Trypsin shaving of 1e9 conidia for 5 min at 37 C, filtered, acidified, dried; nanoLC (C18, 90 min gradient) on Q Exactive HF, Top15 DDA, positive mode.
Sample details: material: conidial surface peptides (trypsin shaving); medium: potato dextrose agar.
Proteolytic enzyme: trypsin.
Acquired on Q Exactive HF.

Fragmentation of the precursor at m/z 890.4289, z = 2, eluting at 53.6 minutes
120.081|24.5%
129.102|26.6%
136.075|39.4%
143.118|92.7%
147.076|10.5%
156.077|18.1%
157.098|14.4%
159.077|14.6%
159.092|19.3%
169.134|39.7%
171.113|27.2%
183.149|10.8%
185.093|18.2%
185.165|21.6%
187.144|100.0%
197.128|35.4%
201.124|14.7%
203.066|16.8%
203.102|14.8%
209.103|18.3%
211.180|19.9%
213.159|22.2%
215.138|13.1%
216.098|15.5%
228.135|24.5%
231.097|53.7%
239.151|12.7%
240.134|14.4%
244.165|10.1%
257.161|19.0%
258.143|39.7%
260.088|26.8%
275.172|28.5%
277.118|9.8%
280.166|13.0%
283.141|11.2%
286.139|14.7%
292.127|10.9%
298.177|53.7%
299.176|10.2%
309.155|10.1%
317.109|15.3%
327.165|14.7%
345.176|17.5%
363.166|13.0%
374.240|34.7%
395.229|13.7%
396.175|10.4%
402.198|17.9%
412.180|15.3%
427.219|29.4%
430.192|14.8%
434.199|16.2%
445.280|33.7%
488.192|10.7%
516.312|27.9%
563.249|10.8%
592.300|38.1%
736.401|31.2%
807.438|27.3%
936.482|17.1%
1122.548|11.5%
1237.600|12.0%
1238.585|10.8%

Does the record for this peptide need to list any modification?
Modifications to report: none.

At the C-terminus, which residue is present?
K, that is, lysine.

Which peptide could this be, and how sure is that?
1. GISDGIDWEAGYAAVQK (prob. 99%)

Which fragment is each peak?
{"y2": 275.172, "y3": 374.240, "y4": 445.280, "y5": 516.312, "y7": 736.401, "y8": 807.438, "y9": 936.482, "y10": 1122.548, "y11": 1237.600, "b2": 171.113, "b3": 258.143, "b5": 430.192, "y1-H2O": 129.102, "y2-H2O": 257.161, "b3-H2O": 240.134, "b5-H2O": 412.180, "a2": 143.118, "a5": 402.198, "int. SDG": 260.088, "int. DGI": 286.139, "int. AGY": 292.127, "int. AGYA": 363.166, "imm Y": 136.075, "imm W": 159.092}